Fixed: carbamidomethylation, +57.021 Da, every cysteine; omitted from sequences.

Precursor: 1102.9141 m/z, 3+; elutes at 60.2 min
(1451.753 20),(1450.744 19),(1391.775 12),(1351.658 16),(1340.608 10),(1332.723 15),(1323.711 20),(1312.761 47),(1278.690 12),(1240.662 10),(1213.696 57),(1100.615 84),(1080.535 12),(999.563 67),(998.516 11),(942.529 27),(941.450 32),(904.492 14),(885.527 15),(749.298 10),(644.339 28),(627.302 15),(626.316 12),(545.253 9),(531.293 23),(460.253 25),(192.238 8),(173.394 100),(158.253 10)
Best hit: VTLDNTPPELAADIMDQGIVLTGGGALLAGLDR
Confidence: fairly high, 90%
Modified residues: none
Monoisotopic mass: 3305.7177 Da
Intensity explained: 60%
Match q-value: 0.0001
Species: Ferrimicrobium acidiphilum
Precursor neutral mass: 3305.720 Da
Order not shown by the fragments: V1-L3, D4-I14, M15-I19, G25-L28, G30-R33
Explained peaks: y_4 (460.253), y_5 (531.293), b_6-H2O (626.316), b_6-NH3 (627.302), y_9 (885.527), y_10 (942.529), y_30^3 (998.516), y_11 (999.563), y_12 (1100.615), y_13 (1213.696), y_14 (1312.761), y_27-NH3^2 (1323.711), b_14 (1450.744), b_14 iso1 (1451.753)

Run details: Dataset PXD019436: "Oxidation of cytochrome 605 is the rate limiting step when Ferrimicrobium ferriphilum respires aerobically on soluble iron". In terms of species, the sample is from Ferrimicrobium acidiphilum DSM 19497. The protease used was trypsin. Measured on Orbitrap Fusion (HCD).